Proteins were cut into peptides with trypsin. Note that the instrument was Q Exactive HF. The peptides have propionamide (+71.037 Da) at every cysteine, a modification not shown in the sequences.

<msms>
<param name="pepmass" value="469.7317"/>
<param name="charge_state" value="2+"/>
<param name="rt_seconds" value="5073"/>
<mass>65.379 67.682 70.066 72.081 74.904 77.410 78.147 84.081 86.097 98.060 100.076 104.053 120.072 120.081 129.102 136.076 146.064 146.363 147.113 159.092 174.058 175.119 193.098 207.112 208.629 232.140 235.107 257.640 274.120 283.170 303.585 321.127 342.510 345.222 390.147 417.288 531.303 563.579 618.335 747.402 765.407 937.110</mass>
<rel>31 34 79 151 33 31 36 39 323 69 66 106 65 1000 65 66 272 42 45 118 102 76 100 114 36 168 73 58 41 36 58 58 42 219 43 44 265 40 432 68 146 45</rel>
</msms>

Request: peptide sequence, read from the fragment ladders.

With a charge of 2+, the precursor at m/z 469.7317 amounts to 937.449 Da as a neutral molecule.

y ions in order from the C-terminus, measured from water plus a proton (19.018):
y1 175.119: +156.101 = R
y2 232.140: +57.021 = G
y3 345.222: +113.082 = L/I
y4 531.303: +186.081 = W
y5 618.335: +87.032 = S
y6 765.407: +147.072 = F
The gap from the last y ion to the whole peptide (MH+) is 173.05, which corresponds to M with the terminal +42.01

b ladder as read from the N-terminus, with a proton (1.007) as the base:
b1 174.058: +173.051 = M with the terminal +42.01
b2 321.127: +147.069 = F

With a calculated mass of 937.448 Da, (ac)-MFSWLGR is the matched peptide. The steps do not tell L from I, so the letters chosen there are not shown by the ladders.

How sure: 99%
Fragment annotation: immonium F (120.081) | y5 (618.335) | immonium L/I (86.097) | a1 (146.064) | y4 (531.303) | y3 (345.222) | y2 (232.140) | y6 (765.407) | immonium W (159.092) | internal-FS-CO (207.112) | immonium M (104.053) | b1 (174.058) | y1 (175.119) | internal-FS (235.107) | y6-H2O (747.402) | y4-NH3²⁺ (257.640) | b2 (321.127) | b3-H2O (390.147) | internal-SW (274.120)